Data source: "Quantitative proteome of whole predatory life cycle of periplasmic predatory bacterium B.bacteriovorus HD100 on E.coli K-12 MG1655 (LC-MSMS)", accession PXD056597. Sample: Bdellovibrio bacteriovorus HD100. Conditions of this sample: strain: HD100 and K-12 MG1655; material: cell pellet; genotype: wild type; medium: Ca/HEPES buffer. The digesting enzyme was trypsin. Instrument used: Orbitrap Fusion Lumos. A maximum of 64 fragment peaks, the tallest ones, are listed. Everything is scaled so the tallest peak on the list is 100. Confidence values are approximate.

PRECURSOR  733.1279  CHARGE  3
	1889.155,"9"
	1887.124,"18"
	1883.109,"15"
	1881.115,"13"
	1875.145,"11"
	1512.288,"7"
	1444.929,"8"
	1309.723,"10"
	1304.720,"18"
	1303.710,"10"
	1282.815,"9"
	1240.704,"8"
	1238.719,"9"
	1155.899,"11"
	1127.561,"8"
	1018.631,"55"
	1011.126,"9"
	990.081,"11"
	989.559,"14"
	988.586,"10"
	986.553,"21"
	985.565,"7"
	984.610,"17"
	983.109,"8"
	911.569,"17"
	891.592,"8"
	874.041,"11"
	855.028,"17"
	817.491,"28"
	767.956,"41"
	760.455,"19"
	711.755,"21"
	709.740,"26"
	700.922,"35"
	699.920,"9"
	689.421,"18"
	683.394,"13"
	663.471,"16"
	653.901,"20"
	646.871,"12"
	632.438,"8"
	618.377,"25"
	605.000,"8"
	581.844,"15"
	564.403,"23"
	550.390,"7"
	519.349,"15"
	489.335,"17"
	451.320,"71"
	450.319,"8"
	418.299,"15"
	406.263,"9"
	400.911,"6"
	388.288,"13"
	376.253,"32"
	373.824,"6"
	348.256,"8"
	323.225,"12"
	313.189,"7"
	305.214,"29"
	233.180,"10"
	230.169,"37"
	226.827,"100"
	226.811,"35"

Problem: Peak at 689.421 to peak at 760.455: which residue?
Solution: Spacing 71.034 -> alanine (A), residue mass 71.037.

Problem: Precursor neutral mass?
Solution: The neutral mass is 2196.362 Da, from (m/z − 1.00728) × 3.

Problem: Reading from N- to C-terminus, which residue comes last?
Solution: That is lysine (K).

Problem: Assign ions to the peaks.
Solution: 305.214 = whole tag, 348.256 = a1, 376.253 = b1, 451.320 = y1, 489.335 = b2, 564.403 = y2, 618.377 = b3, 653.901 = b8++, 663.471 = y3, 689.421 = b4, 760.455 = b5, 767.956 = b10++, 817.491 = b11++, 855.028 = y11++, 874.041 = b12++, 891.592 = y5, 911.569 = y12++

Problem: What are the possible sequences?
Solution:
1. [TMTpro]-AIEAAGGK[TMTpro]VEVIK[TMTpro]: very high

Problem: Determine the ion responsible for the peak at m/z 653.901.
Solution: m/z 653.901 corresponds to b8++, i.e. the first 8 residues (AIEAAGGK), charge 2+.

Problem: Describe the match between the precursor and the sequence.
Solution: Since the calculated m/z is 733.1294, the error works out to -2.0 ppm.

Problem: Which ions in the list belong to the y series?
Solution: y1, y2, y3, y5, y11 and y12.

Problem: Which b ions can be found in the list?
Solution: b1, b2, b3, b4, b5, b8, b10, b11 and b12.